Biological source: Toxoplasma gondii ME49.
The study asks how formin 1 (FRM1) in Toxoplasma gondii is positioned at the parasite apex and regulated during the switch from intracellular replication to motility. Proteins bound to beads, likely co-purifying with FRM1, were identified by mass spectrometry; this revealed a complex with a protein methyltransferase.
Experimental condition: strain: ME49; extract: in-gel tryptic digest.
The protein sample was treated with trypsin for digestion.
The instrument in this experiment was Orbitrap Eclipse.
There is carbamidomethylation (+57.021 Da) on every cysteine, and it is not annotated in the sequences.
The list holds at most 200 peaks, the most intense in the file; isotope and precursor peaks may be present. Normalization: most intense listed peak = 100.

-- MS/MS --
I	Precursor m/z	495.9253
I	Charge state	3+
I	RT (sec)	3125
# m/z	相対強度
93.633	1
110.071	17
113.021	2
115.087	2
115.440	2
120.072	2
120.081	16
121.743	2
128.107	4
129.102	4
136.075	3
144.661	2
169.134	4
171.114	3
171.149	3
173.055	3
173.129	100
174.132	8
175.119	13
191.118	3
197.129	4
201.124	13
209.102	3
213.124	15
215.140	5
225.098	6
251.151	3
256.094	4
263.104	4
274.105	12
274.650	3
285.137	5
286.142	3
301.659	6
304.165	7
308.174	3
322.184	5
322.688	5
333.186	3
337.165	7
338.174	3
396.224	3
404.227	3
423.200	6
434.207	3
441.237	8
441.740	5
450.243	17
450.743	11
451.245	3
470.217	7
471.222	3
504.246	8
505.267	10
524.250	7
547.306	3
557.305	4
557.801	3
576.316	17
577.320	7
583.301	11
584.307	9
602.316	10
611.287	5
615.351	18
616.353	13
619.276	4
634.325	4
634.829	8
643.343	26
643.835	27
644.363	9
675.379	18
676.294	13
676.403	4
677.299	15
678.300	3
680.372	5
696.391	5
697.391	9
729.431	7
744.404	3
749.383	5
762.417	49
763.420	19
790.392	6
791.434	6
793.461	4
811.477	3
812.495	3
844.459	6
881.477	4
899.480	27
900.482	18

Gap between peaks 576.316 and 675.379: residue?
The two peaks differ by 99.063; this matches valine (V), residue mass 99.068.

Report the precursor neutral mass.
The neutral mass is 1484.754 Da, from (m/z − 1.00728) × 3.

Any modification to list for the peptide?
No.

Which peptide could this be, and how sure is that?
  SLGDTLHSVATAGTR, probability 99%

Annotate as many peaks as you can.
y1 at 175.12, y3 at 333.19, y4 at 404.23, y5 at 505.27, y6 at 576.32, y7 at 675.38, y8 at 762.42, y9 at 899.48, y9(2+) at 450.24, y11(2+) at 557.31, b2 at 201.12, y8-H2O at 744.40, y9-H2O at 881.48, y9-H2O(2+) at 441.24, y13-H2O(2+) at 634.33, a2 at 173.13, LG internal at 171.11, GD internal at 173.06, TL-H2O internal at 197.13, TL internal at 215.14, HS internal at 225.10, LH internal at 251.15, GDT-H2O internal at 256.09, GDT internal at 274.11, LGD internal at 286.14, Imm-H at 110.07, a2 iso1 at 174.13, y9-H2O(2+) iso1 at 441.74, y9(2+) iso1 at 450.74, y9(2+) iso2 at 451.25, y11(2+) iso1 at 557.80, y6 iso1 at 577.32, y8 iso1 at 763.42, y9 iso1 at 900.48
Probably co-isolated: FHNALLLGDAEER [z=3] - b2 at 285.14, b4 at 470.22, y4 at 504.25, b5 at 583.30, y6 at 676.29